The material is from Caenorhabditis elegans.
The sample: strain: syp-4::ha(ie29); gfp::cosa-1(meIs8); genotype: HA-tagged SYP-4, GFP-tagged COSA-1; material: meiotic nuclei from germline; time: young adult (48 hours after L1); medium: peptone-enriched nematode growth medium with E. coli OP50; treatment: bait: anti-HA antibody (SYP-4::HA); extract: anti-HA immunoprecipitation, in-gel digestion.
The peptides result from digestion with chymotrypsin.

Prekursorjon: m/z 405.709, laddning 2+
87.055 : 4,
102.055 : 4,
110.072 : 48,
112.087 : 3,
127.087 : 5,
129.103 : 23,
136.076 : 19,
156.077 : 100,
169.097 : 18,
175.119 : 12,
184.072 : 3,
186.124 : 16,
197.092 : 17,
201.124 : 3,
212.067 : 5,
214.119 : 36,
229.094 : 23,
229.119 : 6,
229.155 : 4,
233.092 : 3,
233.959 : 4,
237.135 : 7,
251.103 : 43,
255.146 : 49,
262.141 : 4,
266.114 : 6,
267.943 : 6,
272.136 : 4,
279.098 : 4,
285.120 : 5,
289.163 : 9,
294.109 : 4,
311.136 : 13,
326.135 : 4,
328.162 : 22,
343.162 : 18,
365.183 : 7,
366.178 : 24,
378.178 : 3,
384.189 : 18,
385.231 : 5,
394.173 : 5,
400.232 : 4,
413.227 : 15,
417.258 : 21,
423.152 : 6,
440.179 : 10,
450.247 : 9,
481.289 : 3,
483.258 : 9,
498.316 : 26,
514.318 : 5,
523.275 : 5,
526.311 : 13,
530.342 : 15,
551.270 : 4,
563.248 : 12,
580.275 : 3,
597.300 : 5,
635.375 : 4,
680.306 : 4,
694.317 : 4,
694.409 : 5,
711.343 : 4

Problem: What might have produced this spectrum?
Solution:
#1 VNNVEVH	firm, 99%

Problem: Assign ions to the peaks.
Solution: 156.077: y1 +H, 255.146: y2 +V, 384.189: y3 +E, 483.258: y4 +V, 597.300: y5 +N, 711.343: y6 +N, 214.119: b2 +VN, 328.162: b3 +N, 237.135: y2-H2O, 366.178: y3-H2O, 580.275: y5-NH3, 694.317: y6-NH3, 197.092: b2-NH3, 311.136: b3-NH3, 186.124: a2, 201.124: VE-CO internal, 229.094: NN internal, 229.119: VE internal, 343.162: NVE internal, 87.055: imm N, 102.055: imm E, 110.072: imm H

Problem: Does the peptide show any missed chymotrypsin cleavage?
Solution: Missed sites: 0.

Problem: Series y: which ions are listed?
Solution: y1, y2, y3, y4, y5 and y6.

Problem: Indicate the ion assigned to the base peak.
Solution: m/z 156.077 is labelled y1, which refers to the last residue (H), charge 1+.